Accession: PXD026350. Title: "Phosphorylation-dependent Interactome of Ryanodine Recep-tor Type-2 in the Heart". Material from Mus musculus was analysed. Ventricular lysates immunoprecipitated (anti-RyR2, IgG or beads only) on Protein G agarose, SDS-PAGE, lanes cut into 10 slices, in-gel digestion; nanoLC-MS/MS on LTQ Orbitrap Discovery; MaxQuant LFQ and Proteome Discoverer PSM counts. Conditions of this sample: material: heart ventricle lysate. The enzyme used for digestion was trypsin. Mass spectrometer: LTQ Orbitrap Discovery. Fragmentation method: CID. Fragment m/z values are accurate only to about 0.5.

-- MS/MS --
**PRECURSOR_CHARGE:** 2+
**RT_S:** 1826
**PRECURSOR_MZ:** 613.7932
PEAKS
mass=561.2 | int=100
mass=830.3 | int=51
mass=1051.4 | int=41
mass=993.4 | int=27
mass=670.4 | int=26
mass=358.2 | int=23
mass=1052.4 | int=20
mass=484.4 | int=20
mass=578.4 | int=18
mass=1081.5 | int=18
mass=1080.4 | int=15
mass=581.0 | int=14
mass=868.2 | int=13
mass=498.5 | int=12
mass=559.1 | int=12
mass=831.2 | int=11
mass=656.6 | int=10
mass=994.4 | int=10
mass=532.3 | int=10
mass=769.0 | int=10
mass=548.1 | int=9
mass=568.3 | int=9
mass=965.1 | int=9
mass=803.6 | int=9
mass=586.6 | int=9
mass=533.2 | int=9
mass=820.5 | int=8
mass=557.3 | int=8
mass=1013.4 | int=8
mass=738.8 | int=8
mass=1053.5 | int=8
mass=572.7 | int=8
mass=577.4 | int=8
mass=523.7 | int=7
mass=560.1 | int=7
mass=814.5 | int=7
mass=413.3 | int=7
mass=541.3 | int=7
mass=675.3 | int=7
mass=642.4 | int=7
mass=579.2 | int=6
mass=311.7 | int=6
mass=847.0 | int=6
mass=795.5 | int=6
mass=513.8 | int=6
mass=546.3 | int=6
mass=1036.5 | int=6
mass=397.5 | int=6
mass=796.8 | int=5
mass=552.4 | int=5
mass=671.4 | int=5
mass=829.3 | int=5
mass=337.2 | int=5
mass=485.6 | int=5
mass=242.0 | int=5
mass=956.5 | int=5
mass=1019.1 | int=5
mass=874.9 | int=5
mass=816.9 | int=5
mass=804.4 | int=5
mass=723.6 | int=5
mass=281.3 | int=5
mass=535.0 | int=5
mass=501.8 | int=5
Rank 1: [Carbamidomethyl]-RAQAWC[Carbamidomethyl]YSK
Chance of being right: 0.70
Measured neutral mass: 1225.572 Da
Assignments: b3 at 413.3, b4 at 484.4, y4 at 557.3, a5 at 642.4, b5 at 670.4, b5 isotope at 671.4, y6 at 814.5, b6 at 830.3, b6 isotope at 831.2, b7 at 993.4, b7 isotope at 994.4, y8 at 1013.4, b8 at 1080.4